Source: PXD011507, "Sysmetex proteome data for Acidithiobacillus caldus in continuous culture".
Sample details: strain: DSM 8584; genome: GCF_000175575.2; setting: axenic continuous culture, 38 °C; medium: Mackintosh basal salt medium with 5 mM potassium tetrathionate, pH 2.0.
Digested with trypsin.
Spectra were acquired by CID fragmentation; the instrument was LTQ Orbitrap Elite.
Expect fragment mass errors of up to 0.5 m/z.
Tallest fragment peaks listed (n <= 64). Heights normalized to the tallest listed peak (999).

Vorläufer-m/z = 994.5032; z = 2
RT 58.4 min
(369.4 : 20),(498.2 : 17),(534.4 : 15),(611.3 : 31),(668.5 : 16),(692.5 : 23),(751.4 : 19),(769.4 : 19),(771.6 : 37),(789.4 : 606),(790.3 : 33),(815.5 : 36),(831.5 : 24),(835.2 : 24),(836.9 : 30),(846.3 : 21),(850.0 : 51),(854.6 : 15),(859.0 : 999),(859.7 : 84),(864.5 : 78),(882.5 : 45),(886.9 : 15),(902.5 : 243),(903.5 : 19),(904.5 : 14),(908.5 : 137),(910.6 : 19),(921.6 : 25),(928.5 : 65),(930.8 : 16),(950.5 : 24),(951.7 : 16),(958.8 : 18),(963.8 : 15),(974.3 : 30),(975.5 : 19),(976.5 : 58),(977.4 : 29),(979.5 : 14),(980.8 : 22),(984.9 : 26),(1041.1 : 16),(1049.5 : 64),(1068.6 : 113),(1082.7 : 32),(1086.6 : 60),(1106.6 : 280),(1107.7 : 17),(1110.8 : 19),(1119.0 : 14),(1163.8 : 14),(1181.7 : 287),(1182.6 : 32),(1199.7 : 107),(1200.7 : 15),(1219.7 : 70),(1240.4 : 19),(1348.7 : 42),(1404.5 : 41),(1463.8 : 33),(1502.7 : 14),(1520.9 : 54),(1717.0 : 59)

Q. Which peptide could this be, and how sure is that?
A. ATVPVGDEIGFLPGTEEEK, probability 0.99

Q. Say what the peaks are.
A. y6+ 692.5 | y7+ 789.4 | y8+ 902.5 | y9+ 1049.5 | y10+ 1106.6 | y11+ 1219.7 | y12+ 1348.7 | y13+ 1463.8 | y14+ 1520.9 | y16++ 859.0 | y17++ 908.5 | b4+ 369.4 | b8+ 769.4 | b9+ 882.5 | b11+ 1086.6 | b12+ 1199.7 | y16-H2O++ 850.0 | b8-H2O+ 751.4 | b9-H2O+ 864.5 | b10-H2O+ 921.6 | b11-H2O+ 1068.6 | b12-H2O+ 1181.7 | y7+ iso1 790.3 | y8+ iso1 903.5 | y10+ iso1 1107.7 | b12-H2O+ iso1 1182.6 | b12+ iso1 1200.7

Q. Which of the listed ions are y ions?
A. y6, y7, y8, y9, y10, y11, y12, y13, y14, y16 and y17.